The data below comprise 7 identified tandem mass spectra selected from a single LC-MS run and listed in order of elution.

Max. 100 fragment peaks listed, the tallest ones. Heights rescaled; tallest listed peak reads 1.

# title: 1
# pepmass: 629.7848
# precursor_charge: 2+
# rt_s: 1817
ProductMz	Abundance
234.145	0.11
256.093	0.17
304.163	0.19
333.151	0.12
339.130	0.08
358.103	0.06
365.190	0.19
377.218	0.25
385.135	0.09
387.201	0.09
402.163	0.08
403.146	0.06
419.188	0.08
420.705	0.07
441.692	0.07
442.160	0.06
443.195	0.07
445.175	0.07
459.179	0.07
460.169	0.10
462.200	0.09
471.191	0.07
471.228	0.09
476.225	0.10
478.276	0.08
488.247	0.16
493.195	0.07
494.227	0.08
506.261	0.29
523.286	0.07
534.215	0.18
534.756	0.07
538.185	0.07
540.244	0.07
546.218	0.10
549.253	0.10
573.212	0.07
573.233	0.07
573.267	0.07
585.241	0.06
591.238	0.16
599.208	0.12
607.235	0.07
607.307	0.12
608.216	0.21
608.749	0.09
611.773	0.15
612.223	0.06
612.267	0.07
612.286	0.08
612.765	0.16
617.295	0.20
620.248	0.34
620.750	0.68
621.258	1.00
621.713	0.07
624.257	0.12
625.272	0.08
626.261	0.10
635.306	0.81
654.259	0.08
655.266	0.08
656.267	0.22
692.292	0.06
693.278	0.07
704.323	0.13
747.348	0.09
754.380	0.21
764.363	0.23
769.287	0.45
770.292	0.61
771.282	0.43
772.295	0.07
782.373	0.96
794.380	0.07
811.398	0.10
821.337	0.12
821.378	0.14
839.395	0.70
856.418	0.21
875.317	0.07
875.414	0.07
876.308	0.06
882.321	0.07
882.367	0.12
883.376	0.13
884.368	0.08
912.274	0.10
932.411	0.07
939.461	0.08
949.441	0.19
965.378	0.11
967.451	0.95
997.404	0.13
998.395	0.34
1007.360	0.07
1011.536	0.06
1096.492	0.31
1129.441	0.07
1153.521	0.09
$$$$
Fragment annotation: 624.257 [y6] | 377.218 [b3 +KFT] | 506.261 [b4 +E] | 635.306 [b5 +E] | 782.373 [b6 +F] | 839.395 [b7 +G] | 967.451 [b8 +Q] | 1096.492 [b9 +E] | 1153.521 [b10 +G] | 402.163 [y4-H2O] | 403.146 [y4-NH3] | 459.179 [y5-H2O] | 460.169 [y5-NH3] | 607.235 [y6-NH3] | 965.378 [y9-H2O] | 488.247 [b4-H2O] | 617.295 [b5-H2O] | 764.363 [b6-H2O] | 821.378 [b7-H2O] | 949.441 [b8-H2O] | 540.244 [b9-NH3 2+] | 607.307 [a5] | 754.380 [a6] | 811.398 [a7] | 939.461 [a8] | 462.200 [internal-EFGQ]
Putative peptide: KFTEEFGQEGS [high]

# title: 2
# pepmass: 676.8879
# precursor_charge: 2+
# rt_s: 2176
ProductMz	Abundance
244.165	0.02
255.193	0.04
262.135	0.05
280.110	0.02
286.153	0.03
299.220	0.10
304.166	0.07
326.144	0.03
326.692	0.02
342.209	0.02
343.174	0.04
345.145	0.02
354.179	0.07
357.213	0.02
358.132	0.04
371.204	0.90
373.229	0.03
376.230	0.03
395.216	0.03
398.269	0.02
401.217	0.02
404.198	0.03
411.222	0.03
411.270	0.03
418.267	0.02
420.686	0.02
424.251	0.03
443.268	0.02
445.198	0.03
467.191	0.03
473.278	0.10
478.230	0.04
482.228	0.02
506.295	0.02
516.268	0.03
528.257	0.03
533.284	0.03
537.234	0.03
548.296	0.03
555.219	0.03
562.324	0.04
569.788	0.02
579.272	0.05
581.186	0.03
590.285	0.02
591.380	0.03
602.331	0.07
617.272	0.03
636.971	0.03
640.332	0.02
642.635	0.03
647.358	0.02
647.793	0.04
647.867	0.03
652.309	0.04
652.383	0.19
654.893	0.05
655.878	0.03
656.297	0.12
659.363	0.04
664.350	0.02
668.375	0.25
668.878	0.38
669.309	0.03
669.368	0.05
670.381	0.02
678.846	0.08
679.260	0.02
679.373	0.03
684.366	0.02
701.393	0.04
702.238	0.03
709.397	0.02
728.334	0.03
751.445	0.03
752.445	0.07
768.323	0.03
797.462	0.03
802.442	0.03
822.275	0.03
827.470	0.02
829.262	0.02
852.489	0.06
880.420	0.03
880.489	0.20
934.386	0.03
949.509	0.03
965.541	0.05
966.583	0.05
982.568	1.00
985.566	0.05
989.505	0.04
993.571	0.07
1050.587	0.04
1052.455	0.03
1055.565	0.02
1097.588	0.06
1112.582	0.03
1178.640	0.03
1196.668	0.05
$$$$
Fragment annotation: 473.278 [y4] | 602.331 [y5 +E] | 701.393 [y6 +V] | 443.268 [y8 2+ +AI] | 982.568 [y9 +P] | 1097.588 [y10 +D] | 1196.668 [y11 +V] | 371.204 [b3 +RVD] | 652.383 [b6 +PAI] | 326.692 [b6 2+] | 751.445 [b7 +V] | 376.230 [b7 2+] | 880.489 [b8 +E] | 993.571 [b9 +I] | 1050.587 [b10 +G] | 1178.640 [b11 +Q] | 286.153 [y2-NH3] | 343.174 [y3-NH3] | 684.366 [y6-NH3] | 797.462 [y7-NH3] | 965.541 [y9-NH3] | 354.179 [b3-NH3] | 852.489 [a8] | 668.375 [parent-NH3 2+] | 668.878 [parent-NH3 2+ 13C]
Putative peptide: RVDPAIVEIGQR [high]

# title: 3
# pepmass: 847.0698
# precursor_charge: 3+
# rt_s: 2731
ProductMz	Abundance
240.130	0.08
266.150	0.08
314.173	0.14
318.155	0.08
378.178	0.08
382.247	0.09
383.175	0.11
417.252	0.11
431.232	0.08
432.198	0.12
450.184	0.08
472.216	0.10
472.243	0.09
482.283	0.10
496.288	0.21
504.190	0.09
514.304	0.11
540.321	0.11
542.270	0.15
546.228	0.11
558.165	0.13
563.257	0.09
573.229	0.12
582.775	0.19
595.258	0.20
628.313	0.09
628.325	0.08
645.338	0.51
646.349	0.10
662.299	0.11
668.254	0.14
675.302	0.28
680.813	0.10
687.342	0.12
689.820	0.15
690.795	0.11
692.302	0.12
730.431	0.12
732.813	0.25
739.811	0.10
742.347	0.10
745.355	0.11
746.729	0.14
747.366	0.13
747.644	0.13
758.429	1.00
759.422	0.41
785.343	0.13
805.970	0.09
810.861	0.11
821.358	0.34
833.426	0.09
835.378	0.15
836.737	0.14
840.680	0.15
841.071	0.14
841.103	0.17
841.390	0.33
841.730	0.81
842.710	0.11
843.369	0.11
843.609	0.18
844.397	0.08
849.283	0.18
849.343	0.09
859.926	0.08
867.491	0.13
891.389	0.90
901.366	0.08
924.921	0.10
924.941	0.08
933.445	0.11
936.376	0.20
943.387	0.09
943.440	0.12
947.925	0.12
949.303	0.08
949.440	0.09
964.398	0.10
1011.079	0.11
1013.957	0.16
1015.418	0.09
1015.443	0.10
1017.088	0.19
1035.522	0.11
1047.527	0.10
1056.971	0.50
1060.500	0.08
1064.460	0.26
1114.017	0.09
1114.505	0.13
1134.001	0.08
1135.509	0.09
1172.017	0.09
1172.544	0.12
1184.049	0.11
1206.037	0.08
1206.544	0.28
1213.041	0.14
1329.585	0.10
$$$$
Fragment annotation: 563.257 [y4] | 692.302 [y5 +E] | 821.358 [y6 +E] | 936.376 [y7 +D] | 1064.460 [y8 +K] | 675.302 [y11 2+ +GEV] | 732.813 [y12 2+ +D] | 891.389 [y15 2+ +PGY] | 947.925 [y16 2+ +I] | 1056.971 [y18 2+ +SM] | 1206.037 [y21 2+ +ANI] | 514.304 [b5] | 645.338 [b6 +M] | 758.429 [b7 +I] | 859.926 [b16 2+] | 546.228 [y4-NH3] | 496.288 [b5-H2O] | 628.313 [b6-NH3] | 314.173 [b6-H2O 2+] | 730.431 [a7] | 841.071 [parent-H2O 3+] | 841.390 [parent-NH3 3+] | 431.232 [internal-IPGY] | 472.243 [internal-EVKD] | 841.730 [parent-NH3 3+ 13C]
Putative peptide: KANISMIPGYDGEVKDEEEC[Carbamidomethyl]VR [high]

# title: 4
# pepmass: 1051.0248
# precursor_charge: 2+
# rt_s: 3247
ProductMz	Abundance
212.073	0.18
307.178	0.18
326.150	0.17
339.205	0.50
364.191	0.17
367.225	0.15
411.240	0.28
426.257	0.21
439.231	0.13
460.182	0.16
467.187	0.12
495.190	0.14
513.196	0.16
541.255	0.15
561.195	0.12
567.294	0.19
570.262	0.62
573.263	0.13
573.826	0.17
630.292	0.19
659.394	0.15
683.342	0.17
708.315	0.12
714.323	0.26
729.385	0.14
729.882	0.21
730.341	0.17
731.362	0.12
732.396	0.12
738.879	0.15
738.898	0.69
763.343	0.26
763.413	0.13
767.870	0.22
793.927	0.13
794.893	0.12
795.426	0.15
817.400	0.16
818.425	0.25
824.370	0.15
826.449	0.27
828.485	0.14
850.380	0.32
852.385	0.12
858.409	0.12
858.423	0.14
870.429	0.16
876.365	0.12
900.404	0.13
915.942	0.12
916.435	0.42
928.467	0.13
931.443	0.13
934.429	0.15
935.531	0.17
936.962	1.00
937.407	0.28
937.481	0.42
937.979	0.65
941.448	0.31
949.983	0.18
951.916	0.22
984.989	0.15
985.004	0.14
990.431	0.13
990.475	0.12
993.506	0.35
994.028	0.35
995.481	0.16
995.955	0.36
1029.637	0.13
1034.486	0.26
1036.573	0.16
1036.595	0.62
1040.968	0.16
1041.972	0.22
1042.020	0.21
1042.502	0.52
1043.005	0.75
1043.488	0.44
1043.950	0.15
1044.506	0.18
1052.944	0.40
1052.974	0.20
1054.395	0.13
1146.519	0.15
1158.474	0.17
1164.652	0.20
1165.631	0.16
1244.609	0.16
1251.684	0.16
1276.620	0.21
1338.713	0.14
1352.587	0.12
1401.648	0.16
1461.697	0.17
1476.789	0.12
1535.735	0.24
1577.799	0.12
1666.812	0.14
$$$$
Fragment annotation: 826.449 [y7] | 1036.595 [y9 +PL] | 1164.652 [y10 +Q] | 1251.684 [y11 +S] | 1338.713 [y12 +S] | 993.506 [y17 2+] | 513.196 [b4] | 763.343 [b6 +IH] | 850.380 [b7 +S] | 937.407 [b8 +S] | 573.826 [y10-H2O 2+] | 729.385 [y13-H2O 2+] | 729.882 [y13-NH3 2+] | 985.004 [y17-NH3 2+] | 495.190 [b4-H2O] | 730.341 [b13-NH3 2+] | 1042.020 [parent-H2O 2+] | 1042.502 [parent-NH3 2+] | 1043.005 [parent-NH3 2+ 13C]
Putative peptide: DYSFIHSSQPLSNSIHLR [fairly high]

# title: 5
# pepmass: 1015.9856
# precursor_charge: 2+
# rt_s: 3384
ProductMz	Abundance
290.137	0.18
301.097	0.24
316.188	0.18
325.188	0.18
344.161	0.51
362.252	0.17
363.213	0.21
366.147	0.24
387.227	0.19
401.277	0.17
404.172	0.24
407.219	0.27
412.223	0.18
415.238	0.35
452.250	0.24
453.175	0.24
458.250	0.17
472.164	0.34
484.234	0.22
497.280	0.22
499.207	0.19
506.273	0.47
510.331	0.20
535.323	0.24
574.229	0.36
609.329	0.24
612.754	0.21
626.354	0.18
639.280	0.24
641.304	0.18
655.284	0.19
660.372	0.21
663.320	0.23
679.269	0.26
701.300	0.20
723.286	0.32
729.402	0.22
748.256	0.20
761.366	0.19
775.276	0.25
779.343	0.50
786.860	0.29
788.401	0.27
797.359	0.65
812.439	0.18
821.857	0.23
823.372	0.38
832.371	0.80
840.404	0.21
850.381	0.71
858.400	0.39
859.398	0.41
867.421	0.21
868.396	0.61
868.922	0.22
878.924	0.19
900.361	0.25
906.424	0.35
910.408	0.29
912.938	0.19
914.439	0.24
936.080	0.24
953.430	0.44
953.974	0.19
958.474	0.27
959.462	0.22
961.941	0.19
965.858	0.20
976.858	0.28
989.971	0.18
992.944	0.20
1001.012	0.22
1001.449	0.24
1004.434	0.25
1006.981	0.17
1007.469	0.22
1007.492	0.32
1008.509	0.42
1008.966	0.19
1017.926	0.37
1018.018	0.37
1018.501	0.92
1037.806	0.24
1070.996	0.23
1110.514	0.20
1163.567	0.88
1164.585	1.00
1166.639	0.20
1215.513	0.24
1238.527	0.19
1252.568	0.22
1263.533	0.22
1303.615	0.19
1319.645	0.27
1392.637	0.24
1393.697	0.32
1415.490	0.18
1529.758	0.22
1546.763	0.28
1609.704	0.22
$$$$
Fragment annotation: 729.402 [y6] | 1163.567 [y10] | 858.400 [y15 2+] | 959.462 [y17 2+ +TT] | 316.188 [b3 +LTT] | 639.280 [b5 +YC[Carbamidomethyl]] | 797.359 [b7 +GT] | 868.396 [b8 +A] | 1215.513 [b11 +PYS] | 779.343 [b7-H2O] | 850.381 [b8-H2O] | 1110.514 [b10-H2O] | 1609.704 [b15-H2O] | 1006.981 [parent-H2O 2+] | 1007.469 [parent-NH3 2+]
Putative peptide: LTTYC[Carbamidomethyl]GTAPYSSPEVWAK [fairly high]

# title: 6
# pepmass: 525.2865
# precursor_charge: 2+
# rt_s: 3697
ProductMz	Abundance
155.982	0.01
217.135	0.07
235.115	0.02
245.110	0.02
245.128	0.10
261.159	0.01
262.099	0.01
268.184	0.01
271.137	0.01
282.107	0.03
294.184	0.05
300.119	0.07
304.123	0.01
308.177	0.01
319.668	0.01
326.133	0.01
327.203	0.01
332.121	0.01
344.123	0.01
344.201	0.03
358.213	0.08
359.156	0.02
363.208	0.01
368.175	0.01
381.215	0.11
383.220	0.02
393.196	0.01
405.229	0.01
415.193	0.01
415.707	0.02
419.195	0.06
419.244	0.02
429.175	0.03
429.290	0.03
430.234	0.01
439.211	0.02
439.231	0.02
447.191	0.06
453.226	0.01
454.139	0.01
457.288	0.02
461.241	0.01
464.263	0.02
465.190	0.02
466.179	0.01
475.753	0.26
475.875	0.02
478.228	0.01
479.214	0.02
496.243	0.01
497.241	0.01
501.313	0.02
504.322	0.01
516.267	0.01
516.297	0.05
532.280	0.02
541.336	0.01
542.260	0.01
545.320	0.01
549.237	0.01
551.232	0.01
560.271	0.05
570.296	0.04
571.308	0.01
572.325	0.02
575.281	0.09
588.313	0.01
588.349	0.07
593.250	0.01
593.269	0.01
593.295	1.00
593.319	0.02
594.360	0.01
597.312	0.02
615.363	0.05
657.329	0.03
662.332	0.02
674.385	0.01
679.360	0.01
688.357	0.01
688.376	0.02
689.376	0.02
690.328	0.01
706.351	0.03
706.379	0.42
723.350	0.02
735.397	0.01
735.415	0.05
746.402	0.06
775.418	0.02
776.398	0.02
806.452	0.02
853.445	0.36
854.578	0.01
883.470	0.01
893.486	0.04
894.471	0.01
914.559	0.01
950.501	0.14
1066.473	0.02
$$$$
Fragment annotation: 294.184 [y2 +FK] | 381.215 [y3 +S] | 496.243 [y4 +D] | 593.295 [y5 +P] | 706.379 [y6 +I] | 853.445 [y7 +F] | 950.501 [y8 +P] | 475.753 [y8 2+] | 344.201 [b3 +VPF] | 457.288 [b4 +I] | 363.208 [y3-H2O] | 478.228 [y4-H2O] | 479.214 [y4-NH3] | 575.281 [y5-H2O] | 429.290 [a4] | 217.135 [internal-PF-CO] | 245.128 [internal-PF] | 261.159 [internal-FI] | 282.107 [internal-PDS-H2O] | 300.119 [internal-PDS] | 358.213 [internal-PFI] | 447.191 [internal-PDSF] | 570.296 [internal-PFIPD] | 657.329 [internal-PFIPDS]
Putative peptide: VPFIPDSFK [high]

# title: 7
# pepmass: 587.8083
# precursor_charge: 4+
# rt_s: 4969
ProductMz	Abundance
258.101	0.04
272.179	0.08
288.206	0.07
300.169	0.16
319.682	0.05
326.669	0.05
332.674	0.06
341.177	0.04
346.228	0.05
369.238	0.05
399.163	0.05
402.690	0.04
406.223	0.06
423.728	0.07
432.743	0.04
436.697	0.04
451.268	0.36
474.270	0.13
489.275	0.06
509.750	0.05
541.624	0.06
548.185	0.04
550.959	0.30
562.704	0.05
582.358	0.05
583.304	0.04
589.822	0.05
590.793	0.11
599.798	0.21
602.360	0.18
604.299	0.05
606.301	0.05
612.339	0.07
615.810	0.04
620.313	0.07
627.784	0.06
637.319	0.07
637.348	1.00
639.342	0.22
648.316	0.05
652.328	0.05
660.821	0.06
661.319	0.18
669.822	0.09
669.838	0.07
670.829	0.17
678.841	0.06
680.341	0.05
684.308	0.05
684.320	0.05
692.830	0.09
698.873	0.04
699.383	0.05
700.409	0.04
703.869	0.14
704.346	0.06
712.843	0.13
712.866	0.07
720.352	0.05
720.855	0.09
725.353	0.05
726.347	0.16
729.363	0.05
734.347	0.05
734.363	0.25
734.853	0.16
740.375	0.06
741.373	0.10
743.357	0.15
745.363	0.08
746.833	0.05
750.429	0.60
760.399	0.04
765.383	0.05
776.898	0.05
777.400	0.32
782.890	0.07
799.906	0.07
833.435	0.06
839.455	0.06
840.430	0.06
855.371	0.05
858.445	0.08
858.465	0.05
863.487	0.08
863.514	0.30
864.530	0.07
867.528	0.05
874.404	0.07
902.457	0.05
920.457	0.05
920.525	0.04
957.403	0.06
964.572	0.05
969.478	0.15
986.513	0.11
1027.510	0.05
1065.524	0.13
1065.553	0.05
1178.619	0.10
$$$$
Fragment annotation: 288.206 [y2 +LR] | 451.268 [y3 +Y] | 637.348 [y4 +W] | 750.429 [y5 +L] | 863.514 [y6 +L] | 964.572 [y7 +T] | 986.513 [b8] | 599.798 [b10 2+ +PD] | 692.830 [b11 2+ +W] | 743.357 [b12 2+ +T] | 799.906 [b13 2+ +L] | 620.313 [y4-NH3] | 474.270 [y7-NH3 2+] | 604.299 [b5-NH3] | 740.375 [b6-H2O] | 741.373 [b6-NH3] | 839.455 [b7-H2O] | 840.430 [b7-NH3] | 969.478 [b8-NH3] | 1065.553 [b9-H2O] | 590.793 [b10-H2O 2+] | 684.320 [b11-NH3 2+] | 734.347 [b12-H2O 2+] | 734.853 [b12-NH3 2+] | 583.304 [parent-H2O 4+] | 272.179 [internal-LW-CO] | 300.169 [internal-LW]
Putative peptide: QIIEHHVEPDWTLLWYLR [fairly high]

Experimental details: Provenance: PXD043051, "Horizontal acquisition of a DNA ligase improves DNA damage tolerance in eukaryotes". Derived from Adineta vaga. The sample: material: whole animal soluble protein extract. The peptides come from proteins digested with trypsin. Measured on timsTOF Pro.